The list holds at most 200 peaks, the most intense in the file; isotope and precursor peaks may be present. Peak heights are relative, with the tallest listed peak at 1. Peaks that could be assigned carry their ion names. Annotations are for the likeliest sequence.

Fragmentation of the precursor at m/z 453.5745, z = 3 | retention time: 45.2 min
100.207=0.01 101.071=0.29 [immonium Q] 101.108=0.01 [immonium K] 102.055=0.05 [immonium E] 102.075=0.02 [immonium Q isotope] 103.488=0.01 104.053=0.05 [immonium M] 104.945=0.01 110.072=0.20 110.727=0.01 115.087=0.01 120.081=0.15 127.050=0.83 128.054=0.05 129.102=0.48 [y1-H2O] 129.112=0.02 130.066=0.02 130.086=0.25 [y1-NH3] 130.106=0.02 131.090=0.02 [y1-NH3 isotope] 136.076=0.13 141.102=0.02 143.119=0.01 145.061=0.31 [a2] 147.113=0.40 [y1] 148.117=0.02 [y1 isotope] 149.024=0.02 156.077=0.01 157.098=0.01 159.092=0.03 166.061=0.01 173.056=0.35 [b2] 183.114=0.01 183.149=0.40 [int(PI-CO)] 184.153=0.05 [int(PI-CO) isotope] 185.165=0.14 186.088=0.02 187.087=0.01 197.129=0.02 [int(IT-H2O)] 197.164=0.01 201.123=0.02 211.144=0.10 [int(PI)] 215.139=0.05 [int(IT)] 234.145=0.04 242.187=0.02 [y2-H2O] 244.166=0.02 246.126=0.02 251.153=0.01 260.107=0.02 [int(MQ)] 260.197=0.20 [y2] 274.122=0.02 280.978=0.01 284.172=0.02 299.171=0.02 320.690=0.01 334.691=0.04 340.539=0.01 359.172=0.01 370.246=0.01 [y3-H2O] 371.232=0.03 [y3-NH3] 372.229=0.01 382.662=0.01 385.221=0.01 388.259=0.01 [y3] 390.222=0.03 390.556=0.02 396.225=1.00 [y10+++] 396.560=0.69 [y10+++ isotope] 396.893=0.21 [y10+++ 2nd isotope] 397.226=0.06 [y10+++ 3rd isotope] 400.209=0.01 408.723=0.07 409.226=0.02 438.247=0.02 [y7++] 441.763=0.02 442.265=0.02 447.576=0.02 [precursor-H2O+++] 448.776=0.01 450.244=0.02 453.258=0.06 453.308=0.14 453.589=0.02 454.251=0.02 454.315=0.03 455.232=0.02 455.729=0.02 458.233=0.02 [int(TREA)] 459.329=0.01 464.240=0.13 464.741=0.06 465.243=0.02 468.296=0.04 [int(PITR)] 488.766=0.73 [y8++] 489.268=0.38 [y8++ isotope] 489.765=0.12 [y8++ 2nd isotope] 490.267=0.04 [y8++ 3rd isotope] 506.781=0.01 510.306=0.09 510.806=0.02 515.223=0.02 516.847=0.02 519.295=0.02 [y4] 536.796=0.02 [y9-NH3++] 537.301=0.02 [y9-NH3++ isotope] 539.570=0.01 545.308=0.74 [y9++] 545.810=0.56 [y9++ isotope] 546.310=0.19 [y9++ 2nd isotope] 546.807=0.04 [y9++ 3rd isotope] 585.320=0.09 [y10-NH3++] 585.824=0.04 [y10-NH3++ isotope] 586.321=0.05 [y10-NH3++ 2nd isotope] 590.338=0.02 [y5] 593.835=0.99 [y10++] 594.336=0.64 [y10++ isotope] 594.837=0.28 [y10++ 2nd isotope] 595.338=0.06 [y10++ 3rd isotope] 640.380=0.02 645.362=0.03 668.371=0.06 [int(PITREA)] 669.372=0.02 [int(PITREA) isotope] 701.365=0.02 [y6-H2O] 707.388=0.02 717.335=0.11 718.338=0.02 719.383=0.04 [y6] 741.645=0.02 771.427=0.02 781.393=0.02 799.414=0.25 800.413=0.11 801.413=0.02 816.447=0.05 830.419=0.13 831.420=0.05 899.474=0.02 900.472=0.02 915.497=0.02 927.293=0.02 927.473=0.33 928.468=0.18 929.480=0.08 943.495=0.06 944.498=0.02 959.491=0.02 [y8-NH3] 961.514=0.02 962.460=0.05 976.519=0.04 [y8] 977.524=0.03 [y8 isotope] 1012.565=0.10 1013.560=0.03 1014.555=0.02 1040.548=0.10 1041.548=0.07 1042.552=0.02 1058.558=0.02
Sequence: GDPITREAMQLK (99%)
PTMs: none
Elemental formula: C57H99N17O19S
Theoretical neutral mass: 1357.7024 Da
Mass error: -0.5 ppm
Cleavages seen: 10 of 11
Order not fixed by the main ion series: G1-D2

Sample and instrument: This sample is of Homo sapiens origin. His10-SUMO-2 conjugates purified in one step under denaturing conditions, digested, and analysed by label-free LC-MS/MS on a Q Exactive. Digestion: trypsin. Precursors were fragmented using HCD.